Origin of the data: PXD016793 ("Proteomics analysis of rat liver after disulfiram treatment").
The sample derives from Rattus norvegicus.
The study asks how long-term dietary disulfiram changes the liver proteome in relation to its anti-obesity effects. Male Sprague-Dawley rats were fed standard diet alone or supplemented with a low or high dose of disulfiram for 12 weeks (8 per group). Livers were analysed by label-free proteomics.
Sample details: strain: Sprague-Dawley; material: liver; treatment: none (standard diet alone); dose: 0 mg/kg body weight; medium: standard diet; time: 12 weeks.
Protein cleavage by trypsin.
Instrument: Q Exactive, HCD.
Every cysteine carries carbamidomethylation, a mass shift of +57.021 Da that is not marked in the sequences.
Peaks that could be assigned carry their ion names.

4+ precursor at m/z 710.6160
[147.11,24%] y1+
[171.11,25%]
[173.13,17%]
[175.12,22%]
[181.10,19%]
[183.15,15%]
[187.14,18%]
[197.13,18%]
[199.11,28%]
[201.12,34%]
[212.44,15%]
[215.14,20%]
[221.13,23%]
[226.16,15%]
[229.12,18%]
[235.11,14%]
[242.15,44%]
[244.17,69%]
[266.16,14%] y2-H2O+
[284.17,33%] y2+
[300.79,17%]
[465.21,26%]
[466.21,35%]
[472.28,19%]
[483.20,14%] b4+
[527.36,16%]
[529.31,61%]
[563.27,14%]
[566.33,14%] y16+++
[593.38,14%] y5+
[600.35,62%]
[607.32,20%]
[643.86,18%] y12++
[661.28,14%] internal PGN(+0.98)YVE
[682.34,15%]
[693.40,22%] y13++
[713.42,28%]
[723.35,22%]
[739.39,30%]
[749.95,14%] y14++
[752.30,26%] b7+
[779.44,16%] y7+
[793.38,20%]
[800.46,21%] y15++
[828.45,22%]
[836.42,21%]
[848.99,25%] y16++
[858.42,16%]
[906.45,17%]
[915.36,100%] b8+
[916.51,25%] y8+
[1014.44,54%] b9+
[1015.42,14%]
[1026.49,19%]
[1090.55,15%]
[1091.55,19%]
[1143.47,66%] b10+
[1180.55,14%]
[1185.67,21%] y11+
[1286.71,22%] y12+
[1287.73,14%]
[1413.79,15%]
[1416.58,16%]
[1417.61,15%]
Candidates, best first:
1. VMDHPGN(+0.98)YVEPTIVTGLVHDAPIVHK, probability 0.95
Modifications: deamidation on N7
Formula: C128H199N33O38S
Precursor mass error: -0.9 ppm
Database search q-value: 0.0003
From protein: Alpha-aminoadipic semialdehyde dehydrogenase (Aldh7a1, Q64057)
Taxon: Rattus norvegicus
Precursor neutral mass: 2838.435 Da
Order not shown by the fragments: V1-H4, P5-N7, G16-V18, D20-A21, P22-V24